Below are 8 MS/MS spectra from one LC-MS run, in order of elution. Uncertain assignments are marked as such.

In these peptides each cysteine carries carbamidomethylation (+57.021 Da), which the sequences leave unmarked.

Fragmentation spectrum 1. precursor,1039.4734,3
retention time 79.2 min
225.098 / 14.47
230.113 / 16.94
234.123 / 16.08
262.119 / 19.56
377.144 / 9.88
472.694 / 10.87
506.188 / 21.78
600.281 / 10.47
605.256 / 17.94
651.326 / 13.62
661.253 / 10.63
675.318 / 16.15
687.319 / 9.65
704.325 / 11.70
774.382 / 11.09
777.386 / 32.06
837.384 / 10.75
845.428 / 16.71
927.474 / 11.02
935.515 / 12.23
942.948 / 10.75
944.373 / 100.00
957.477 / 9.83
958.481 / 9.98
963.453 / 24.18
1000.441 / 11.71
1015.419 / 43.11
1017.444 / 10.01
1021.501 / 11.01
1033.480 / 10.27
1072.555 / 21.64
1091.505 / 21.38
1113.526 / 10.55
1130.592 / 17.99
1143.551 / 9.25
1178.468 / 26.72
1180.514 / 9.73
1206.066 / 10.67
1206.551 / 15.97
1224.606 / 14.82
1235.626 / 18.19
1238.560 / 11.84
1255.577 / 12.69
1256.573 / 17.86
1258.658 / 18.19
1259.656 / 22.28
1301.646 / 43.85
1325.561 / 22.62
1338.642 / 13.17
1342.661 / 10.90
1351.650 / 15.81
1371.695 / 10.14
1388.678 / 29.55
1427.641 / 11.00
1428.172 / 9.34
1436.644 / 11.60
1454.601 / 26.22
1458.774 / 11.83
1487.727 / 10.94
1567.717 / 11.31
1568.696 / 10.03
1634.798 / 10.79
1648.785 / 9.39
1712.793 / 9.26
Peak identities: 661.253 y5, 944.373 y7 +PW, 472.694 y7++, 1015.419 y8 +A, 1178.468 y9 +Y, 1325.561 y10 +F, 1454.601 y11 +E, 1206.551 y20++, 1427.641 y24++, 262.119 b2 +NF, 377.144 b3 +D, 506.188 b4 +E, 605.256 b5 +V, 704.325 b6 +V, 234.123 a2
Call: NFDEVVTNN[Deamidated]GKDTLIEFYAPWCGHCK at M+1
Reliability: about even
Other contenders: NFDEVVTNNGKDTLIEFYAPWCGHCK at M+2 [less likely]; NFDEVVTN[Deamidated]NGKDTLIEFYAPWCGHCK at M+1 [less likely]
A deamidated peptide is hard to tell from a heavier isotope of the unmodified one.

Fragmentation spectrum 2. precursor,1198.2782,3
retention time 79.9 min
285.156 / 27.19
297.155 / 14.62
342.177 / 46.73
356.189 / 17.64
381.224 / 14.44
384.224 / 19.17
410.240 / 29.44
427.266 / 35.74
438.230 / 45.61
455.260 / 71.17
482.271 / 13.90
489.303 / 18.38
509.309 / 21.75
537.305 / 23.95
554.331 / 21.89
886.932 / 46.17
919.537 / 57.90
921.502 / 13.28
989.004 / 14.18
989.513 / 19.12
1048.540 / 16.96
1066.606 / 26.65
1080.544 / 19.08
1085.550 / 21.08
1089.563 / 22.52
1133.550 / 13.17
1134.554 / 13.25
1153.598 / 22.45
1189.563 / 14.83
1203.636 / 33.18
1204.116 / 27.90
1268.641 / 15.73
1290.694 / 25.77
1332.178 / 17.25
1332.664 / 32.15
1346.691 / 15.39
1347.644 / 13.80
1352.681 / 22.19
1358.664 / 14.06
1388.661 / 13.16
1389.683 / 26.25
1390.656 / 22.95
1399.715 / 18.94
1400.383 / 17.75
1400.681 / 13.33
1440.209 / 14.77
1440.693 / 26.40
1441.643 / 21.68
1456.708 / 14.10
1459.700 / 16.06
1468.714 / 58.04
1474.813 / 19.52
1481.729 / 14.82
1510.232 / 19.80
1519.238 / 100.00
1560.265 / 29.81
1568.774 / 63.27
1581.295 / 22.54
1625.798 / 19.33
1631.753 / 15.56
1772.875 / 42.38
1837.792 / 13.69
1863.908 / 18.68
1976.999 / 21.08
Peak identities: 381.224 y3 +HPK, 482.271 y4 +T, 919.537 y8, 1066.606 y9 +F, 1290.694 y11 +SH, 1474.813 y13 +AL, 1863.908 y16 +NCD, 1976.999 y17 +L, 989.004 y17++, 1332.178 y23++, 1389.683 y24++ +D, 1440.209 y25++ +T, 1468.714 y26++ +G, 1519.238 y27++ +T, 1568.774 y28++ +V, 342.177 b4, 455.260 b5 +I, 554.331 b6 +V, 1080.544 y19-NH3++, 1459.700 y26-H2O++, 1510.232 y27-H2O++, 1560.265 y28-NH3++, 438.230 b5-NH3, 537.305 b6-NH3, 427.266 a5, 285.156 int. GNI, 384.224 int. VGNI, 989.513 y17++ iso1
Call: AVGNIVTGTDEQTQTVLNCDALSHFPNLLTHPK at M+2
Reliability: almost certain
Theoretical neutral mass: 3589.7835 Da; Share of listed intensity explained: 55%; Order taken from the database: A1-N4, E11-V16, N18-D20, A21-L22, S23-H24, P26-L29, H31-K33

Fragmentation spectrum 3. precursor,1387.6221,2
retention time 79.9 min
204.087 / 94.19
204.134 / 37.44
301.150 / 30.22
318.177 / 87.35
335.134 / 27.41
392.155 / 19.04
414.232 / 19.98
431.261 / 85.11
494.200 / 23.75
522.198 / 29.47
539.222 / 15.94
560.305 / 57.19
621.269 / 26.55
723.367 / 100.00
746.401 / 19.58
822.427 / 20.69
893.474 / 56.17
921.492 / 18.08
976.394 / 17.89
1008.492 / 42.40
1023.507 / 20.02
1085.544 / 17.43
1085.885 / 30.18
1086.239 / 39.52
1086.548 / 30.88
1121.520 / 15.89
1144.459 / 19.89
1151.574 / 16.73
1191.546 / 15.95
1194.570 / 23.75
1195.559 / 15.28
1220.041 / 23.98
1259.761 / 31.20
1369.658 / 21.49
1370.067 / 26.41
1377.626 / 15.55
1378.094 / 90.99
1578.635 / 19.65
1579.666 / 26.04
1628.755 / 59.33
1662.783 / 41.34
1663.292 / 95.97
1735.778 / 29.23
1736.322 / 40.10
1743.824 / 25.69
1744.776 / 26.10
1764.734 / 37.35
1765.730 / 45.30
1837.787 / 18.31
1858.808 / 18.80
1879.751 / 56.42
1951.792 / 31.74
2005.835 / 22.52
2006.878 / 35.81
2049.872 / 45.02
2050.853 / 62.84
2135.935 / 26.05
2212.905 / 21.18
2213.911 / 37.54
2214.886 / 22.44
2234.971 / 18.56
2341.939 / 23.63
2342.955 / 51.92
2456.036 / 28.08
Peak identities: 204.134 y2 +GK, 318.177 y3 +N, 431.261 y4 +L, 560.305 y5 +E, 723.367 y6 +Y, 822.427 y7 +V, 893.474 y8 +A, 1008.492 y9 +D, 1194.570 y11 +AD, 1628.755 y14 +YRD, 1858.808 y16 +DD, 335.134 b3 +NGY, 392.155 b4 +G, 539.222 b5 +F, 1144.459 b10, 1578.635 b13 +YRD, 1764.734 b15 +AD, 1879.751 b16 +D, 2049.872 b18 +AV, 2212.905 b19 +Y, 2341.939 b20 +E, 301.150 y3-NH3, 414.232 y4-NH3, 522.198 b5-NH3, 621.269 b6-NH3, 1378.094 prec-NH3++, 1765.730 b15 iso1, 2213.911 b19 iso1, 2342.955 b20 iso1
Call: NGYGFVEFDDYRDADDAVYELNGK at M+2
Reliability: highly likely
Theoretical neutral mass: 2771.1987 Da; Share of listed intensity explained: 54%; Order taken from the database: N1-Y3, V6-F8, Y11-D13, A14-D15, G23-K24

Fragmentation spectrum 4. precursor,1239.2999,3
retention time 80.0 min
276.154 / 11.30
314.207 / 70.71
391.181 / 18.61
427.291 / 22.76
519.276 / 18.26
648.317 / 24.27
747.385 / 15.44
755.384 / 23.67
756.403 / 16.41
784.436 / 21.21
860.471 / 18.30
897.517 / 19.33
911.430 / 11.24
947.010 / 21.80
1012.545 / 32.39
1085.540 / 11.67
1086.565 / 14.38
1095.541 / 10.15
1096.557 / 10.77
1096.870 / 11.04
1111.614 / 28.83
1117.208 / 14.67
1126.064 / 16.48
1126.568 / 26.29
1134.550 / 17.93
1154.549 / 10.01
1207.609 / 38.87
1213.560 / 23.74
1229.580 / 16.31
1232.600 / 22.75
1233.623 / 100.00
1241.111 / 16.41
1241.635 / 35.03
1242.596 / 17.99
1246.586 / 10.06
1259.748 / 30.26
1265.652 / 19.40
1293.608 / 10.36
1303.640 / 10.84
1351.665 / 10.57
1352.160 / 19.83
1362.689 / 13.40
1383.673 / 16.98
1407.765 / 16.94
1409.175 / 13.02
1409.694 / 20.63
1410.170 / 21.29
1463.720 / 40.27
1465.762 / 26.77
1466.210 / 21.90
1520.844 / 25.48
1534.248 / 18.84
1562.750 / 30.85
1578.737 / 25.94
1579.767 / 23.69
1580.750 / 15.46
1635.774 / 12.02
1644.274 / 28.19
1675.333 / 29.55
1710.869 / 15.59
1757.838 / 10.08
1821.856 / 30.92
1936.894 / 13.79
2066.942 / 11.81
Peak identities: 276.154 y2 +EK, 391.181 y3 +D, 519.276 y4 +K, 648.317 y5 +E, 747.385 y6 +V, 860.471 y7 +L, 1233.623 y10 +PFE, 1362.689 y11 +E, 1463.720 y12 +T, 1578.737 y13 +D, 1821.856 y15 +GW, 911.430 y15++, 1936.894 y16 +D, 1351.665 y23++, 1409.175 y24++ +D, 1534.248 y26++ +HL, 1562.750 y27++ +G, 1644.274 y28++ +Y, 314.207 b3 +TVL, 427.291 b4 +I, 784.436 b7 +YGH, 897.517 b8 +L, 1012.545 b9 +D, 1111.614 b10 +V, 1407.765 b13 +QPA, 1520.844 b14 +L, 947.010 b17++ +KED, 1126.064 b20++ +GWD, 1241.111 b22++ +TE, 1229.580 y21-NH3++, 1293.608 y22-NH3++, 1635.774 y28-NH3++, 1710.869 b30-H2O++, 1126.568 b20++ iso1, 1352.160 y23++ iso1
Call: TVLIYGHLDVQPALKEDGWDTEPFELVEKDEK at M+2
Reliability: almost certain
Theoretical neutral mass: 3712.8512 Da; Share of listed intensity explained: 60%; Order taken from the database: T1-L3, Q11-A13, K15-E16, G18-W19, P23-E25, E31-K32

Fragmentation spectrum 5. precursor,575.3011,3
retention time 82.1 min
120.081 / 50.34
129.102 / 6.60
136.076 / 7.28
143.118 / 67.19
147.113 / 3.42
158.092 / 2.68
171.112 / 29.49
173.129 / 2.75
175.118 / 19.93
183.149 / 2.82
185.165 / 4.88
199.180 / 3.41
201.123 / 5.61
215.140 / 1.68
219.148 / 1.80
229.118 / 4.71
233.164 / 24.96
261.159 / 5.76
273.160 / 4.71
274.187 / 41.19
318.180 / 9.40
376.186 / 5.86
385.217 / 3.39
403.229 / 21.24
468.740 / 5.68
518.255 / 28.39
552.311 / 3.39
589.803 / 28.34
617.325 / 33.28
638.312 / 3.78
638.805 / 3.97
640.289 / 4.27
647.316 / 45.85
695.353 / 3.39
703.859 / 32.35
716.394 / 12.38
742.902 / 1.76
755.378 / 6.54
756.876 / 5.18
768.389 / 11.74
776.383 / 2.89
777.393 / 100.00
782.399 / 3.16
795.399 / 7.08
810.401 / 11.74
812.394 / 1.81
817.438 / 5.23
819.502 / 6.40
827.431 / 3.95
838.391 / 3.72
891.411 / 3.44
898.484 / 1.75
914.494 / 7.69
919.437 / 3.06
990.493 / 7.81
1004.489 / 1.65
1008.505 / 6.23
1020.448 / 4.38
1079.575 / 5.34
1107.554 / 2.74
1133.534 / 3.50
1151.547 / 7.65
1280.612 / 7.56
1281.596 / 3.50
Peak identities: 175.118 y1 +R, 274.187 y2 +V, 403.229 y3 +E, 518.255 y4 +D, 617.325 y5 +V, 716.394 y6 +V, 817.438 y7 +T, 914.494 y8 +P, 647.316 y11++ +D[Cation:Na]LE, 703.859 y12++ +I, 777.393 y13++ +F, 171.112 b2 +AV, 318.180 b3 +F, 810.401 b7, 1008.505 b9 +PT, 158.092 y1-NH3, 385.217 y3-H2O, 638.312 y11-H2O++, 638.805 y11-NH3++, 768.389 y13-H2O++, 990.493 b9-H2O, 143.118 a2, 782.399 a7, 173.129 int. TV-CO, 201.123 int. TV, 229.118 int. EV, 233.164 int. FI-CO, 261.159 int. FI, 120.081 immonium F
Call: AVFIDLEPTVVDEVR, carrying a sodium ion in place of a proton (+21.982 Da) at an undetermined site
Reliability: highly likely

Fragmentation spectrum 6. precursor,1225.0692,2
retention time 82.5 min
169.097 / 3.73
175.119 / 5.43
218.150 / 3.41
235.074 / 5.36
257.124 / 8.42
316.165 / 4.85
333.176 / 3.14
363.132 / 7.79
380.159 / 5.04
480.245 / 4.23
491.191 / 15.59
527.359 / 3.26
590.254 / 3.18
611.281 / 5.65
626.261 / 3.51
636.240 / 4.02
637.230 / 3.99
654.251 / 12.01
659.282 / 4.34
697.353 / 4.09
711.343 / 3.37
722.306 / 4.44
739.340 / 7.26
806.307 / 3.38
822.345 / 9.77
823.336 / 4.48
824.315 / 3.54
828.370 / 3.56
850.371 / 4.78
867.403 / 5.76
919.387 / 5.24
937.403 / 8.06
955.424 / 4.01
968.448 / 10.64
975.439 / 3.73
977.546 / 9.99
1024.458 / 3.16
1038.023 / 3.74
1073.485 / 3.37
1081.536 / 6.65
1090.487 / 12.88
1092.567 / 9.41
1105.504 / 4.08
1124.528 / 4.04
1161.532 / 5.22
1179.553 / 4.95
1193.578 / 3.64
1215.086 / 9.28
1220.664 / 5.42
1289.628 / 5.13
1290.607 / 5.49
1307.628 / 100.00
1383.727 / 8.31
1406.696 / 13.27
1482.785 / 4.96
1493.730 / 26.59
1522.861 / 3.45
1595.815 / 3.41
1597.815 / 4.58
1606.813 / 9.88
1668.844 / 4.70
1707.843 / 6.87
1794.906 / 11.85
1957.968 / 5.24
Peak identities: 218.150 y2 +AK, 333.176 y3 +D, 480.245 y4 +F, 611.281 y5 +M, 739.340 y6 +Q, 867.403 y7 +Q, 968.448 y8 +T, 1081.536 y9 +L, 1307.628 y11 +PE, 1406.696 y12 +V, 1493.730 y13 +S, 1606.813 y14 +L, 1794.906 y16 +ST, 1957.968 y17 +Y, 235.074 b2 +SM[Oxidation], 363.132 b3 +Q, 491.191 b4 +Q, 654.251 b5 +Y, 955.424 b8 +STL, 850.371 y7-NH3, 1289.628 y11-H2O, 1290.607 y11-NH3, 590.254 b5-CH4SO, 636.240 b5-H2O, 637.230 b5-NH3, 937.403 b8-H2O, 626.261 a5, 257.124 int. QQ, 697.353 int. PELTQQ
Call: SM[Oxidation]QQYSTLSVPELTQQMFDAK at M+1
Reliability: almost certain
Theoretical neutral mass: 2447.1349 Da; Share of listed intensity explained: 63%; Order taken from the database: S1-M2, S6-T7, P11-E12, A20-K21

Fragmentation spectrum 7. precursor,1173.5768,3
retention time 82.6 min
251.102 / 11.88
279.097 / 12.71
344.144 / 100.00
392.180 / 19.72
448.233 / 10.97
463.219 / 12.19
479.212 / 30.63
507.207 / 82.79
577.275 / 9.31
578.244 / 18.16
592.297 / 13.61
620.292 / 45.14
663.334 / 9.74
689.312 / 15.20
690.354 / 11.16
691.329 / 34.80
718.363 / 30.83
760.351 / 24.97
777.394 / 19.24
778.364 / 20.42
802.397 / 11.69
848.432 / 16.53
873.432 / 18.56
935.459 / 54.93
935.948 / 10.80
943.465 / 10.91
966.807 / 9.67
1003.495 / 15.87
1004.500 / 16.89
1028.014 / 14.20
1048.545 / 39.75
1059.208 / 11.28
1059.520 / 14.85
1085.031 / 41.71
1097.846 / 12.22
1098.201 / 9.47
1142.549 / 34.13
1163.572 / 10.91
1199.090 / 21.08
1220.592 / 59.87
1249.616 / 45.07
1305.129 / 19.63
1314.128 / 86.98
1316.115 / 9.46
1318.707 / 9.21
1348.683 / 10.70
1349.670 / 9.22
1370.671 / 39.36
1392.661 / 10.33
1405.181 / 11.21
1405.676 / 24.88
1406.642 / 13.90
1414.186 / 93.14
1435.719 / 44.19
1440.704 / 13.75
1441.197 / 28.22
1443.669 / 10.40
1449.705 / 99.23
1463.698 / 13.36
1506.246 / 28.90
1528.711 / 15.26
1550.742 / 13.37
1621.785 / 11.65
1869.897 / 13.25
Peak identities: 448.233 y3 +CLR, 577.275 y4 +E, 690.354 y5 +I, 777.394 y6 +S, 848.432 y7 +A, 935.459 y8 +S, 1048.545 y9 +I, 1163.572 y10 +D, 1220.592 y11 +G, 1348.683 y12 +K, 1435.719 y13 +S, 718.363 y13++, 1550.742 y14 +D, 1621.785 y15 +A, 1869.897 y17 +TF, 1028.014 y19++ +GK, 1085.031 y20++ +N, 1142.549 y21++ +D, 1199.090 y22++ +L, 1249.616 y23++ +T, 1314.128 y24++ +E, 1370.671 y25++ +I, 1414.186 y26++ +S, 1449.705 y27++ +A, 1506.246 y28++ +L, 344.144 b3 +DID, 507.207 b4 +Y, 620.292 b5 +L, 691.329 b6 +A, 778.364 b7 +S, 1463.698 b13, 802.397 y15-H2O++, 1305.129 y24-H2O++, 1405.181 y26-H2O++, 1440.704 y27-H2O++, 1441.197 y27-NH3++, 760.351 b7-H2O, 873.432 b8-H2O, 1405.676 b27-H2O++, 479.212 a4, 592.297 a5, 663.334 a6, 251.102 int. DY-CO, 279.097 int. DY, 392.180 int. IDY, 463.219 int. DYLA
Call: DIDYLASIETLDNGKTFADSKGDISASIECLR at M+1
Reliability: almost certain
Theoretical neutral mass: 3516.6930 Da; Share of listed intensity explained: 86%; Order taken from the database: D1-D3, G14-K15, T16-F17, C30-R32

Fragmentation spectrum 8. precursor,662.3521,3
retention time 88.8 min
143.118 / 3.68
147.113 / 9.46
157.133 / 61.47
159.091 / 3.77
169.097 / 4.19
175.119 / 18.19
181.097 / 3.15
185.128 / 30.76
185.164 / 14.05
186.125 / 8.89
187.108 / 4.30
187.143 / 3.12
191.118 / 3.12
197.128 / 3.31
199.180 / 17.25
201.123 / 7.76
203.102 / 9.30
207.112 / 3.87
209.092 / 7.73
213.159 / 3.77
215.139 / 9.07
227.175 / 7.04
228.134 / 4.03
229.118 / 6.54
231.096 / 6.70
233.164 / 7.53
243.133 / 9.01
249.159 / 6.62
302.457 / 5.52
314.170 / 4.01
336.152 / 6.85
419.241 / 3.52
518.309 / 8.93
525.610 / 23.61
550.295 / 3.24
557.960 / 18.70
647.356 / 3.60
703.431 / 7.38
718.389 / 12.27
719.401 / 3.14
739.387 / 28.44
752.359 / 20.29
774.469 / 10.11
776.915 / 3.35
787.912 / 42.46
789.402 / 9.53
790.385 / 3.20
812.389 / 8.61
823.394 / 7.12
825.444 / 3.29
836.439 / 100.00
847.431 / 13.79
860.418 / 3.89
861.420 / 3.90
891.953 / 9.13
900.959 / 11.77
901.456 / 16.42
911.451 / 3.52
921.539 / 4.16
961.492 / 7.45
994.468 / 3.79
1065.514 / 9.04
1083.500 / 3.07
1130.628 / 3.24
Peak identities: 175.119 y1 +R, 419.241 y3 +ML, 518.309 y4 +V, 647.356 y5 +E, 718.389 y6 +A, 847.431 y7 +E, 1130.628 y10 +AVI, 739.387 y13++ +PID[Cation:Na], 787.912 y14++ +P, 836.439 y15++ +P, 557.960 y15+++, 900.959 y16++ +E, 185.128 b2 +AI, 314.170 b3 +E, 891.953 y16-H2O++, 157.133 a2, 185.164 int. VI-CO, 201.123 int. EV-CO, 213.159 int. VI, 215.139 int. IE-CO, 229.118 int. EV, 243.133 int. IE, 901.456 y16++ iso1
Call: AIEPPPIDAVIEAEVMLR + a sodium ion in place of a proton (+21.982 Da) (site open)
Reliability: highly likely

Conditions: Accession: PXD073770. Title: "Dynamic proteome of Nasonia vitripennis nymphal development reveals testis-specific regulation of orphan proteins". Sample from Nasonia vitripennis. The protease used was trypsin. MS instrument: Q Exactive HF.